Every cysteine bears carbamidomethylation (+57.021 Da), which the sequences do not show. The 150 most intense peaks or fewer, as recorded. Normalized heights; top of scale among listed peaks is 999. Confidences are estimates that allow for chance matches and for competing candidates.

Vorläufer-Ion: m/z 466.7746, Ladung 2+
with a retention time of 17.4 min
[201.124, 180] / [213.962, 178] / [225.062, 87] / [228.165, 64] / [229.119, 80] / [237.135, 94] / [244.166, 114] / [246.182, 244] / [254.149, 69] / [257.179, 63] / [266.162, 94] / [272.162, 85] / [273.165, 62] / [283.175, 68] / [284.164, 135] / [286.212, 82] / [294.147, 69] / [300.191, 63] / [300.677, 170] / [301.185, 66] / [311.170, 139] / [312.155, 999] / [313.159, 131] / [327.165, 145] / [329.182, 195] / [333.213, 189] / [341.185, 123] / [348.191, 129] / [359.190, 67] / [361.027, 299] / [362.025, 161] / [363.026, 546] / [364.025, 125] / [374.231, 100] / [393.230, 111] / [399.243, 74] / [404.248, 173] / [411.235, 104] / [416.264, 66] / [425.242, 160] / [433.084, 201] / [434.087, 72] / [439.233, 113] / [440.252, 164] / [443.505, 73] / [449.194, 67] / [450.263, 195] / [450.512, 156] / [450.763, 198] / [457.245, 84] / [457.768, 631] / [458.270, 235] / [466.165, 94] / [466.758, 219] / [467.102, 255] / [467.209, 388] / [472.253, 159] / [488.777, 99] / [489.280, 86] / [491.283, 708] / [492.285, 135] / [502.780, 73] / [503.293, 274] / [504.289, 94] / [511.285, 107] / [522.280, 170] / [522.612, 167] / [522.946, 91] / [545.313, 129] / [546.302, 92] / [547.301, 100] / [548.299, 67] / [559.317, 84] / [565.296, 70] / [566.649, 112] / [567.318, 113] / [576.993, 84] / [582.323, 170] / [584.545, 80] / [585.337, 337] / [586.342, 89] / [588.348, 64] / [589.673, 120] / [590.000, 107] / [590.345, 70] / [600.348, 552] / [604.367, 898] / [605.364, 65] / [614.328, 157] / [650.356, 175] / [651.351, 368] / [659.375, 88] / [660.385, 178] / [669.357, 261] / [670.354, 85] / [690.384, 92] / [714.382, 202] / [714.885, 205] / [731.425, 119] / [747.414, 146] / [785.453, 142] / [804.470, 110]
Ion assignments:
246.182	y2 +VK
333.213	y3 +S
404.248	y4 +A
491.283	y5 +S
604.367	y6 +L
329.182	b2 +QK[+72.0211]
311.170	b2-H2O
312.155	b2-NH3
425.242	b3-NH3
511.285	b4-H2O
582.323	b5-H2O
669.357	b6-H2O
301.185	a2
457.768	parent-H2O++
254.149	int LSA-H2O
272.162	int LSA
359.190	int LSAS
313.159	b2-NH3 isotope
458.270	parent-H2O++ isotope
492.285	y5 isotope
670.354	b6-H2O isotope
Top candidate: QK[+72.0211]LSASVK (fairly confident)
Mods: lactylation on K2 | Molecular formula: C40H73N11O14 | Calculated mass: 931.5338 Da | Intensity explained: 34% | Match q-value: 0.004 | Protein match: Death-inducer obliterator 1 (DIDO1, Q9BTC0) | Location: 872-879 | Organism: Homo sapiens

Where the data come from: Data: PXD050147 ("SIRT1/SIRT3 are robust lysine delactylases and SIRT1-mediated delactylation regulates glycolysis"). Derived from Homo sapiens. The study asks whether the sirtuins SIRT1 and SIRT3 remove lysine lactylation (Kla) and which proteins they target. Proteins from wild-type, SIRT1 knockout and SIRT3 knockout HepG2 cells were digested, and lactylated or acetylated peptides were enriched with pan-specific antibodies and quantified. The sample: strain: HepG2; material: cells; health: hepatoblastoma; genotype: SIRT1 knockout; extract: lysine lactylation peptide enrichment (pan anti-Kla). The protease here was trypsin. Acquisition details: instrument Q Exactive HF, fragmentation HCD.